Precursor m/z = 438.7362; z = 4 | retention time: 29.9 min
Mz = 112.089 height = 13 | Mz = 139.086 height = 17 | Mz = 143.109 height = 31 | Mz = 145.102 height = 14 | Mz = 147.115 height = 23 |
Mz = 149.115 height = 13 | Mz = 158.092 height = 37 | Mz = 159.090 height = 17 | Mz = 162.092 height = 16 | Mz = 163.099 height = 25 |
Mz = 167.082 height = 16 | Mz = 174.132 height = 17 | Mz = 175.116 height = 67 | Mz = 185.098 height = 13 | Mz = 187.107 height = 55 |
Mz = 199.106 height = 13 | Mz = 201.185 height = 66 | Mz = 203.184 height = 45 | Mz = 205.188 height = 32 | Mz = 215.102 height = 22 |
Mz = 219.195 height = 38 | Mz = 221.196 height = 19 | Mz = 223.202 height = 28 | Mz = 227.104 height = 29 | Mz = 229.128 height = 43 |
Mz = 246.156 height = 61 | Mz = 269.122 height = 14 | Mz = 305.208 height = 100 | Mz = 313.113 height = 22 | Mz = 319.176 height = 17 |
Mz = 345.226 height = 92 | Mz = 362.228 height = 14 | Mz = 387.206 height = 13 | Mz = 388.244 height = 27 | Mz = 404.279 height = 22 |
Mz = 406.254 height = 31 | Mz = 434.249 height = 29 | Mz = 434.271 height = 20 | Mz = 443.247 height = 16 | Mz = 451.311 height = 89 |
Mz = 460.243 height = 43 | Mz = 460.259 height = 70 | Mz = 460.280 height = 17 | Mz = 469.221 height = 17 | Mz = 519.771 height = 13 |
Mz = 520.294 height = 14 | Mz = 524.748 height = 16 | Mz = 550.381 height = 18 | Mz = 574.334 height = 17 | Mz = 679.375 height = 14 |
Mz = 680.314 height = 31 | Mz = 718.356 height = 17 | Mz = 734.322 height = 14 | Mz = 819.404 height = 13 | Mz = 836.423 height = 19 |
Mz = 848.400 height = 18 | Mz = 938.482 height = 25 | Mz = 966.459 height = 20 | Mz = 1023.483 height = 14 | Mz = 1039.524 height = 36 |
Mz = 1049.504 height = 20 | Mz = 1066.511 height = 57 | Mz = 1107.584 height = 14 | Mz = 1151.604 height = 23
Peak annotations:
y3 345.23
y4 460.26
y1 175.12
y2 246.16
b6 1066.51
y2-17 229.13
y1-17 158.09
a1 406.25
b3 680.31
b1 434.25
b6-17 1049.50
b4 836.42
internal TLID 443.25
b6-18^2+ 524.75
b4-17 819.40
Leading candidate: (+304.21)-EMDRETLIDVAR
How sure: very strong, 99%
Alternative assignments: none found
Precursor error: -1.9 ppm; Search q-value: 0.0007; Stretches of unproven order: M2-D3, E5-T6

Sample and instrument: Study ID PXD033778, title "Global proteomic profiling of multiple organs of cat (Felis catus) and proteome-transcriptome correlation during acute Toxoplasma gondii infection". The material is from Felis catus. The sample: time: 7 days post-infection. The proteins were cleaved with trypsin. The mass spectrometer was TripleTOF 5600.